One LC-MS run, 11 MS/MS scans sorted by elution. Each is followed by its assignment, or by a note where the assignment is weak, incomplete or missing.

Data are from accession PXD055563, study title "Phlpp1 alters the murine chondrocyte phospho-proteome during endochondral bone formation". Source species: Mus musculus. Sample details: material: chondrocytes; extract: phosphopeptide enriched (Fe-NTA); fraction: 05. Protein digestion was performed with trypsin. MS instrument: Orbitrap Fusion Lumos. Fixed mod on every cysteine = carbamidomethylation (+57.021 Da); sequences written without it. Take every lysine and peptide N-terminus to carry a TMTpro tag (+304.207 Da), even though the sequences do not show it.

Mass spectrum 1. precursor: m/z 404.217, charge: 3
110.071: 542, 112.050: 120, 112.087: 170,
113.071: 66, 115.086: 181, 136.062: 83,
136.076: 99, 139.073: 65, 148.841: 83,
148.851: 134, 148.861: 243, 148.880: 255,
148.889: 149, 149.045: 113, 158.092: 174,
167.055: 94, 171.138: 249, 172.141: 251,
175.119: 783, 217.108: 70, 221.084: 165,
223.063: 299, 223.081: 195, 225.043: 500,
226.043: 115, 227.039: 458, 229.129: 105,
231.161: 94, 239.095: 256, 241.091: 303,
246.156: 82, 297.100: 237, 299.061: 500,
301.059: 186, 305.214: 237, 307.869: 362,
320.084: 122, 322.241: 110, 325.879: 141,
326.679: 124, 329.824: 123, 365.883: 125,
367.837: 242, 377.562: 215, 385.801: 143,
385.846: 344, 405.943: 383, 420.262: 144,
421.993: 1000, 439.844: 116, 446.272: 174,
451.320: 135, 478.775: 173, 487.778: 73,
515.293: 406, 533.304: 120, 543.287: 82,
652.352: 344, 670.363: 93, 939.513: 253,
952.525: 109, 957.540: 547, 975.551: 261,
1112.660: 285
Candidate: RHS[Phospho]SLAR (98%)
Marked peaks: {"immonium H": 110.071, "immonium R-NH3": 112.087, "y1-NH3": 158.092, "y1": 175.119, "y2-NH3": 229.129, "b1++": 231.161, "y2": 246.156, "cleaved tag": 305.214, "y6-H3PO4++": 326.679, "y4": 446.272, "y5-H3PO4": 515.293, "y6-H3PO4": 652.352}

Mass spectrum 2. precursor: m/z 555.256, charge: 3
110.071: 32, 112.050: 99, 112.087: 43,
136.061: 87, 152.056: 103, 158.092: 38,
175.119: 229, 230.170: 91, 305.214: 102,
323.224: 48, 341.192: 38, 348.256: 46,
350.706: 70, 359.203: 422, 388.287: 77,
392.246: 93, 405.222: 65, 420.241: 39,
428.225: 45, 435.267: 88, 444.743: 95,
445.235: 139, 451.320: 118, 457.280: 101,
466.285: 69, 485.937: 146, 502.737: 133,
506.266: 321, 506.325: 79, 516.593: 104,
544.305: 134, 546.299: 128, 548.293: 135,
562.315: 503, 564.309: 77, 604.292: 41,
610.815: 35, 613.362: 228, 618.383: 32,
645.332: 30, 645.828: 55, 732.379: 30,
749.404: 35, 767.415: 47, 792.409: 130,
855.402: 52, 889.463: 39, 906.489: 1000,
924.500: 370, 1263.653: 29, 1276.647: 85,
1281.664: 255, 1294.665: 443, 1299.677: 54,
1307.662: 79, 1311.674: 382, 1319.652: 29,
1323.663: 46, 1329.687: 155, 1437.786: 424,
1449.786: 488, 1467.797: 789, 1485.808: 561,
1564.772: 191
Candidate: SST[Phospho]PPRQS[Phospho]PSR (85%); else SS[Phospho]TPPRQS[Phospho]PSR (15%)
Positional isomers that this scan does not fully resolve.
Marked peaks (best match): {"immonium R-NH3": 112.087, "y1-NH3": 158.092, "y1": 175.119, "cleaved tag": 305.214, "y3-H2O": 341.192, "y3": 359.203, "b1": 392.246, "y7-H3PO4++": 405.222, "y4-H3PO4": 428.225, "y8++": 502.737, "b3-H3PO4": 562.315, "b8-H3PO4++": 604.292, "y8-H3PO4": 906.489}

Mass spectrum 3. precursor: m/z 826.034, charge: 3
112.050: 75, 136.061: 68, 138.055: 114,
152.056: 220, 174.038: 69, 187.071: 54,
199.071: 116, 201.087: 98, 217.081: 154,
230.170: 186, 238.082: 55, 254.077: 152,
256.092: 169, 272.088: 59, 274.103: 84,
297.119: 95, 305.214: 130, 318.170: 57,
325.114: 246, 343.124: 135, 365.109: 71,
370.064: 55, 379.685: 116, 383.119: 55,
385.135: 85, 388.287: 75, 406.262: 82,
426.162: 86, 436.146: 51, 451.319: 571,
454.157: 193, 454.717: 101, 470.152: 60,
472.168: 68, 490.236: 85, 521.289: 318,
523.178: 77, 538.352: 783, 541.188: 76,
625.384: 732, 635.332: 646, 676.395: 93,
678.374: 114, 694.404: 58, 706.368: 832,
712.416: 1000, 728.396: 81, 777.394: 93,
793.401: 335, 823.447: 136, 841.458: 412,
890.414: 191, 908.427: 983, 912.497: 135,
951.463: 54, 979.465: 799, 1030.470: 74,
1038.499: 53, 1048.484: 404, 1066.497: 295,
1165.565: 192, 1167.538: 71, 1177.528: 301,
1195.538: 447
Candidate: TDNASDASESS[Phospho]DAESSSK (80%); else TDNASDASES[Phospho]SDAESSSK (20%)
Positional isomers that this scan does not fully resolve.
Marked peaks (best match): {"internal-DA": 187.071, "internal-SE-H2O": 199.071, "internal-AE": 201.087, "internal-SE": 217.081, "internal-ASD-H2O": 256.092, "internal-ASD": 274.103, "cleaved tag": 305.214, "internal-SS[Phospho]D": 370.064, "b1": 406.262, "y1": 451.319, "b2": 521.289, "y2": 538.352, "y3": 625.384, "b3": 635.332, "a4": 678.374, "y4-H2O": 694.404, "b4": 706.368, "y4": 712.416, "b5": 793.401, "y5-H2O": 823.447, "y5": 841.458, "b6-H2O": 890.414, "b6": 908.427, "y6": 912.497, "b7": 979.465, "a8": 1038.499, "b8-H2O": 1048.484, "b8": 1066.497, "a9": 1167.538, "b9-H2O": 1177.528, "b9": 1195.538}

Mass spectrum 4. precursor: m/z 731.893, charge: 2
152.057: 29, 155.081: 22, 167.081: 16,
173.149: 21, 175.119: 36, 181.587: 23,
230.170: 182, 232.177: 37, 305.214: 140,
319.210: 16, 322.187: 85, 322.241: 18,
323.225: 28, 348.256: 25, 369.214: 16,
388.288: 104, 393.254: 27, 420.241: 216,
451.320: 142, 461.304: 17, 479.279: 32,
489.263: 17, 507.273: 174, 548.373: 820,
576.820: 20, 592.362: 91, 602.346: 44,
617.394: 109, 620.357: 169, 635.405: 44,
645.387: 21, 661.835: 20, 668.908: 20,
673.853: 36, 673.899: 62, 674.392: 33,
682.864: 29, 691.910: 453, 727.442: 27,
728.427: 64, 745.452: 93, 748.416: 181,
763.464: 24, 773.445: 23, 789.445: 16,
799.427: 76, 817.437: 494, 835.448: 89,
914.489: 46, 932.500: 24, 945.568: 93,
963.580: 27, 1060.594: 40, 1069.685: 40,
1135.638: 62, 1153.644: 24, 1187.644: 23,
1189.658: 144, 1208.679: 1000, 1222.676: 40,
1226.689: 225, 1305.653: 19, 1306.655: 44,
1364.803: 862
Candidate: DSIQS[Phospho]PK (99%)
Marked peaks: {"cleaved tag": 305.214, "b1": 420.241, "y1": 451.320, "a2": 479.279, "b2-H2O": 489.263, "b2": 507.273, "y2": 548.373, "a3": 592.362, "b3-H2O": 602.346, "y3-H3PO4": 617.394, "b3": 620.357, "y4-H3PO4": 745.452, "b4": 748.416, "b5-H3PO4": 817.437, "b6-H3PO4": 914.489, "y6-H3PO4": 945.568}

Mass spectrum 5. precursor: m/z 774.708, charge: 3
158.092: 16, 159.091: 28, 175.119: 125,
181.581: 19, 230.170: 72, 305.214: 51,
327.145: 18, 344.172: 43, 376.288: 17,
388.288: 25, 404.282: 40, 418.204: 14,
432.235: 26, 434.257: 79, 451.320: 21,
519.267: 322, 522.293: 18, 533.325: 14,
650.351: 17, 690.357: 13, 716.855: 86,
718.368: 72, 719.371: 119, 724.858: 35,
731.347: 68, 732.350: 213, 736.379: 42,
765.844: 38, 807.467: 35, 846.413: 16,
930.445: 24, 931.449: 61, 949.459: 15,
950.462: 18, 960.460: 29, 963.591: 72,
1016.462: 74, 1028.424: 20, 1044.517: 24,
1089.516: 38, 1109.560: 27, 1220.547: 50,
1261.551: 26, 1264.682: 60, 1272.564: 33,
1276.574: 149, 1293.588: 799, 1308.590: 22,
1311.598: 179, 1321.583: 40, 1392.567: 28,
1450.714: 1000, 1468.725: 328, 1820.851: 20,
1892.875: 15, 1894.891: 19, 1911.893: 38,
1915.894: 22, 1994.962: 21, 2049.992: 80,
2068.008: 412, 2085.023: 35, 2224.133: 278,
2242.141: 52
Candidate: VENES[Phospho]DEGDKIQDR (90%)
Marked peaks: {"y1-NH3": 158.092, "y1": 175.119, "cleaved tag": 305.214, "a1": 376.288, "b1": 404.282, "y3": 418.204, "b2": 533.325, "y9++": 690.357, "y12-H3PO4++": 846.413, "b6-H3PO4": 960.460, "y5": 963.591, "b9-H3PO4": 1261.551, "y8": 1264.682, "y13-H3PO4": 1820.851}

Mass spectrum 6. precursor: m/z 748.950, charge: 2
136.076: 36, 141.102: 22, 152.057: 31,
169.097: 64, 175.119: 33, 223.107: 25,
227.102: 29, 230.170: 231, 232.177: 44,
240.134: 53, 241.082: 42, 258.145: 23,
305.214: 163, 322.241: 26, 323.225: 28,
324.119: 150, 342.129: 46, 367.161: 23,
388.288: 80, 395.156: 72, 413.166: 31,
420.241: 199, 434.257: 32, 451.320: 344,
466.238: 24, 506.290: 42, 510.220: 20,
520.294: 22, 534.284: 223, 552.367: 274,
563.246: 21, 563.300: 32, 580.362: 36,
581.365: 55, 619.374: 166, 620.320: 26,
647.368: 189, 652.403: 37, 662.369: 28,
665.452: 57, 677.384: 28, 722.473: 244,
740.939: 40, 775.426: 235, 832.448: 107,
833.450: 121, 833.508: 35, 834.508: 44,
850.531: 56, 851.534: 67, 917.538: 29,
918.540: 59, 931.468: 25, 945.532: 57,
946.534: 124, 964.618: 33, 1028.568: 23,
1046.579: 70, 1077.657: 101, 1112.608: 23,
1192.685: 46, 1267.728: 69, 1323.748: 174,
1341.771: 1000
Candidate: DNIQGITK (90%)
Marked peaks: {"cleaved tag": 305.214, "b1": 420.241, "y1": 451.320, "a2": 506.290, "b2": 534.284, "y2": 552.367, "a3": 619.374, "b3": 647.368, "y3": 665.452, "y4": 722.473, "b4": 775.426, "b5": 832.448, "y5-NH3": 833.508, "y5": 850.531, "a6": 917.538, "b6": 945.532, "b7-H2O": 1028.568, "b7": 1046.579, "y7": 1077.657}

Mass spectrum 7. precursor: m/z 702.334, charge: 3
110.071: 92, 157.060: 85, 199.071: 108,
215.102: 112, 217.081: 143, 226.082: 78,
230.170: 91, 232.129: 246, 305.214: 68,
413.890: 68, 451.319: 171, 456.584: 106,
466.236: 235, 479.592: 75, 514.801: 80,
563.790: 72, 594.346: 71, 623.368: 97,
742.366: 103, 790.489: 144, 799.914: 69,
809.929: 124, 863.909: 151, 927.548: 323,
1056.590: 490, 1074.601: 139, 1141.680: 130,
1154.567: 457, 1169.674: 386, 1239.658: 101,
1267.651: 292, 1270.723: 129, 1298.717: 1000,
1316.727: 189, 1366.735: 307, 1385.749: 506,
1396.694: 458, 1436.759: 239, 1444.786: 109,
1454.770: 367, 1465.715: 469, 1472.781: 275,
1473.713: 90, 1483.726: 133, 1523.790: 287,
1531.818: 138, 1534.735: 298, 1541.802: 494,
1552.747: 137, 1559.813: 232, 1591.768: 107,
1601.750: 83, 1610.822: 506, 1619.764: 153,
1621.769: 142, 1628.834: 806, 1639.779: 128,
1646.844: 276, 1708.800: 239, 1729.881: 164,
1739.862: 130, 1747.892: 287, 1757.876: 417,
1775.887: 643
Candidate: FRIS[Phospho]HELESSSSEVN (99%)
Marked peaks: {"immonium H": 110.071, "internal-ES-H2O": 199.071, "y2-NH3": 215.102, "internal-ES": 217.081, "y2": 232.129, "cleaved tag": 305.214, "b9++": 742.366, "b4-H3PO4": 790.489, "b12-H2O++": 863.909, "b5-H3PO4": 927.548, "b6-H3PO4": 1056.590, "b6": 1154.567, "b7-H3PO4": 1169.674, "a7": 1239.658, "b7": 1267.651, "b8-H3PO4": 1298.717, "b9-H3PO4": 1385.749, "b8": 1396.694, "b9-H2O": 1465.715, "b10-H3PO4": 1472.781, "b9": 1483.726, "b10-H2O": 1552.747, "b11-H3PO4": 1559.813, "b11-H2O": 1639.779, "b12-H3PO4": 1646.844, "b13-H3PO4": 1775.887}

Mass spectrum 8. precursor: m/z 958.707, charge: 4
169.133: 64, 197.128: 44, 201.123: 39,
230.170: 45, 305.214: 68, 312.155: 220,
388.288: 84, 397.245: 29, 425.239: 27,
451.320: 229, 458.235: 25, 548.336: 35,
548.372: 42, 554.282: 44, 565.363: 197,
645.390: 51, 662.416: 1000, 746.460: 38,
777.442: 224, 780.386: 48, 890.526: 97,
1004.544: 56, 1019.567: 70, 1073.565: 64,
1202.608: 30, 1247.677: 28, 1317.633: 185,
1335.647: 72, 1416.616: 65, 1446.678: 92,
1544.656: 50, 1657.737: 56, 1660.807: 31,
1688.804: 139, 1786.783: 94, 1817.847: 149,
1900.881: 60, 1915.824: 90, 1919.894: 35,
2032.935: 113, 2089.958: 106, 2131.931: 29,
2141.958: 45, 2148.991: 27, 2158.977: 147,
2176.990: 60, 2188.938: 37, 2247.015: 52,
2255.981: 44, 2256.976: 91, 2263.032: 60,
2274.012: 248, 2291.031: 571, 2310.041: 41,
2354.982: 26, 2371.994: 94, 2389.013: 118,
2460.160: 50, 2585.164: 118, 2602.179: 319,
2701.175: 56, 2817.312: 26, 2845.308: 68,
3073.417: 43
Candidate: REREES[Phospho]EDELEETNGSNPVDIEIDPNK (99%)
Marked peaks: {"internal-PV-CO": 169.133, "internal-PV": 197.128, "cleaved tag": 305.214, "internal-PVD": 312.155, "internal-PVDI": 425.239, "y1": 451.320, "y2-NH3": 548.336, "internal-PVDIE": 554.282, "y2": 565.363, "y3-NH3": 645.390, "y3": 662.416, "b3": 746.460, "y4": 777.442, "b10-H3PO4++": 780.386, "y5": 890.526, "b5": 1004.544, "y6": 1019.567, "b6-H3PO4": 1073.565, "b7-H3PO4": 1202.608, "y8": 1247.677, "b8-H3PO4": 1317.633, "b9-H3PO4": 1446.678, "b9": 1544.656, "b10": 1657.737, "b11-H3PO4": 1688.804, "b11": 1786.783, "b12-H3PO4": 1817.847, "b12": 1915.824, "b14-H3PO4": 2032.935, "b15-H3PO4": 2089.958, "b16-H3PO4": 2176.990, "b16-H2O": 2256.976, "b17-H3PO4": 2291.031, "b17-NH3": 2371.994, "b17": 2389.013, "b20-H3PO4": 2602.179}

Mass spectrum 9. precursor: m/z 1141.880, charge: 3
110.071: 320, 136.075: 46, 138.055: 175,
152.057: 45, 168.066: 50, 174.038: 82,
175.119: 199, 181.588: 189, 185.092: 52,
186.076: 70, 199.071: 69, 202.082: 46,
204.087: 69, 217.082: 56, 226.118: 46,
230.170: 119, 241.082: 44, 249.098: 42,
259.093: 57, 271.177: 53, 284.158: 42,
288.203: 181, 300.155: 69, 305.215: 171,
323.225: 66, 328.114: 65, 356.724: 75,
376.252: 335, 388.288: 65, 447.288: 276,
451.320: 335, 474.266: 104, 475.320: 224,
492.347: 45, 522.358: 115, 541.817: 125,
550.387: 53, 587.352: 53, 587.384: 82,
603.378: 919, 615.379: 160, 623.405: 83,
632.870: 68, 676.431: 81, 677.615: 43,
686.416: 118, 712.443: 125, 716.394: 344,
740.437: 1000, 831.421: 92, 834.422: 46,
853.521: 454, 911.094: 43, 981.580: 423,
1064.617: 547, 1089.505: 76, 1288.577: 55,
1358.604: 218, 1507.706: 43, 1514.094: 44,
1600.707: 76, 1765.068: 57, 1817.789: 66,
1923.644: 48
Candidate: AVQHLQTISNLSENQAS[Phospho]EEEDELGELR (85%); else AVQHLQTIS[Phospho]NLSENQASEEEDELGELR (15%)
Positional isomers that this scan does not fully resolve.
Marked peaks (best match): {"immonium H": 110.071, "y1": 175.119, "internal-SE-H2O": 199.071, "internal-SN": 202.082, "internal-SE": 217.082, "internal-EE-H2O": 241.082, "internal-EE": 259.093, "y2-NH3": 271.177, "y2": 288.203, "internal-ELG": 300.155, "cleaved tag": 305.215, "b1": 376.252, "y4": 474.266, "b2": 475.320, "b7++": 541.817, "y5": 587.352, "b3": 603.378, "b9-H2O++": 632.870, "a4": 712.443, "y6": 716.394, "b4": 740.437, "y7": 831.421, "b5": 853.521, "b6": 981.580, "b7-H2O": 1064.617, "y9": 1089.505, "y12-H3PO4": 1358.604, "y14-H3PO4": 1600.707}

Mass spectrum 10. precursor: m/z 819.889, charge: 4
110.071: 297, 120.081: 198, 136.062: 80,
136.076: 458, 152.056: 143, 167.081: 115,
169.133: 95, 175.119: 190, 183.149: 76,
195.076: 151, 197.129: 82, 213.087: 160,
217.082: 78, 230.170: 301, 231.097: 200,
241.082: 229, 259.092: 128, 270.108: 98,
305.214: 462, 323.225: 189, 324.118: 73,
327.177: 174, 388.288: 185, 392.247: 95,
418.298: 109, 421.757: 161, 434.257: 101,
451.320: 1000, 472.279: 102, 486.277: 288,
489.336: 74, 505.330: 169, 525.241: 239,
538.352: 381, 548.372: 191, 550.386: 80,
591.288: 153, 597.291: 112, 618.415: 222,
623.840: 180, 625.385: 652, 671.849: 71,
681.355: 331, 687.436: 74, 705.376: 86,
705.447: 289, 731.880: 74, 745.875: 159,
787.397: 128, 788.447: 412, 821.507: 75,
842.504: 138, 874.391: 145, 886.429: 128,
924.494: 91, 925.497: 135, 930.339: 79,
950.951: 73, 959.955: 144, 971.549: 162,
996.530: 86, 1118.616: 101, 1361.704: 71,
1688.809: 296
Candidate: SLLSHEFQDETDT[Phospho]EEETLYSSK (60%); else SLLSHEFQDET[Phospho]DTEEETLYSSK (30%); else SLLSHEFQDETDTEEET[Phospho]LYSSK (10%)
Positional isomers that this scan does not fully resolve.
Marked peaks (best match): {"immonium H": 110.071, "immonium F": 120.081, "immonium Y": 136.076, "internal-ET-H2O": 213.087, "internal-TD": 217.082, "internal-ET": 231.097, "internal-EE-H2O": 241.082, "internal-EE": 259.092, "cleaved tag": 305.214, "b1": 392.247, "b5++": 421.757, "y1": 451.320, "b6++": 486.277, "b2": 505.330, "y2": 538.352, "b3": 618.415, "b8++": 623.840, "y3": 625.385, "b9++": 681.355, "b4-H2O": 687.436, "b4": 705.447, "b10++": 745.875, "b11-H2O++": 787.397, "y4": 788.447, "b5": 842.504, "b14-H3PO4++": 959.955, "b6": 971.549, "b7": 1118.616, "b9": 1361.704, "b12-H2O": 1688.809}

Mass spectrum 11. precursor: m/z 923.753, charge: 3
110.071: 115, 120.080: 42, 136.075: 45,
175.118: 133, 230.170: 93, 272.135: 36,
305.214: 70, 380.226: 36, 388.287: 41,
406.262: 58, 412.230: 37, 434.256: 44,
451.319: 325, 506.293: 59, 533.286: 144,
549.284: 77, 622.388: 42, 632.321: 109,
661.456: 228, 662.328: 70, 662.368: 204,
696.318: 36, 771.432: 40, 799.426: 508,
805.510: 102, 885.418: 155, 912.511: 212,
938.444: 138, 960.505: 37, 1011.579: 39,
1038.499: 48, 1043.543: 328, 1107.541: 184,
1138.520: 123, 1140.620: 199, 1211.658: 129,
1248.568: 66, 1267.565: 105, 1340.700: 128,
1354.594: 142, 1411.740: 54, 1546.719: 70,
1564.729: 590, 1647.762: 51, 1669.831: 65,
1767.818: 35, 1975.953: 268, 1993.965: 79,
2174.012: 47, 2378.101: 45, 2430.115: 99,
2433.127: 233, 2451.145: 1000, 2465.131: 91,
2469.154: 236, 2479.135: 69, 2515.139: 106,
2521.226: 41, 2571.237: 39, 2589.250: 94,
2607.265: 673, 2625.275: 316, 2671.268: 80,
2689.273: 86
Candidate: EM[Oxidation]DTART[Phospho]PLSEAEFEEIMNR (80%); else EM[Oxidation]DT[Phospho]ARTPLSEAEFEEIMNR (15%)
Positional isomers that this scan does not fully resolve.
Marked peaks (best match): {"immonium F": 120.080, "y1": 175.118, "y2-NH3": 272.135, "cleaved tag": 305.214, "a1": 406.262, "b1": 434.256, "y4": 533.286, "b3-CH4SO": 632.321, "y5": 662.328, "b3": 696.318, "y7": 938.444, "b6-CH4SO": 960.505, "b7-H3PO4": 1107.541, "y9": 1138.520, "y10": 1267.565, "y11": 1354.594, "y13-H2O": 1546.719, "y13": 1564.729, "y14-H3PO4": 1647.762, "b13-CH4SO": 1767.818, "y17-H3PO4": 1975.953}